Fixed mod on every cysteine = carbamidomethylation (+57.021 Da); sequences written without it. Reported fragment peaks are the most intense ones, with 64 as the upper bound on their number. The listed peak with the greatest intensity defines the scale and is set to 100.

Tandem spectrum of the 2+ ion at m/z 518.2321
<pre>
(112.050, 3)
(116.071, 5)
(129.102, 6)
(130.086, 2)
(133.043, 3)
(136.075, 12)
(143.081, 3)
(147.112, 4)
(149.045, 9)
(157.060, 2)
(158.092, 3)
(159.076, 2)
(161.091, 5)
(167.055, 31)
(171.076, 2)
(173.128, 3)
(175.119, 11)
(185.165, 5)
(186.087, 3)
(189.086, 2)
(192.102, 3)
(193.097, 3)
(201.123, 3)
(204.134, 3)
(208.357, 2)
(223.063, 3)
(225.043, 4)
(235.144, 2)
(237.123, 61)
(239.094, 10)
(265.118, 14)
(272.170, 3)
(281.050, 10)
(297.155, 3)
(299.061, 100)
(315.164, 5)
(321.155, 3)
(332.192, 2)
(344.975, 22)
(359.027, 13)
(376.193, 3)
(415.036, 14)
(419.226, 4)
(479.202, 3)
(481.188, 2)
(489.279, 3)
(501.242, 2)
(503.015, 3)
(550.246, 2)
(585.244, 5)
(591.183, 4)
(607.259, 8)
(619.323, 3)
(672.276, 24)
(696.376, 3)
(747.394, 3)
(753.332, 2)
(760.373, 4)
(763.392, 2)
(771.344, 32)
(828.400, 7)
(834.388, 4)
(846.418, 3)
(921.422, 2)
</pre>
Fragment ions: 175.12 y1 +R | 585.24 y4 +SCY | 672.28 y5 +S | 771.34 y6 +V | 265.12 b2 +TY | 158.09 y1-NH3 | 321.16 y2-NH3 | 481.19 y3-NH3 | 753.33 y6-H2O | 237.12 a2 | 133.04 imm. C(cam) | 136.08 imm. Y
Best match: TYVSSCYR
Confidence: 99%
Other candidates: nothing close
Mods: only the fixed ones
Molecular formula: C44H66N12O15S
Monoisotopic mass: 1034.4491 Da
Mass error: +0.5 ppm
Intensity explained: 33%
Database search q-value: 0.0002
Neutral mass: 1034.450 Da
Residues the ladder does not order: T1-Y2, S5-Y7

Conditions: Digest: trypsin. Instrument: Q Exactive; fragmentation: HCD.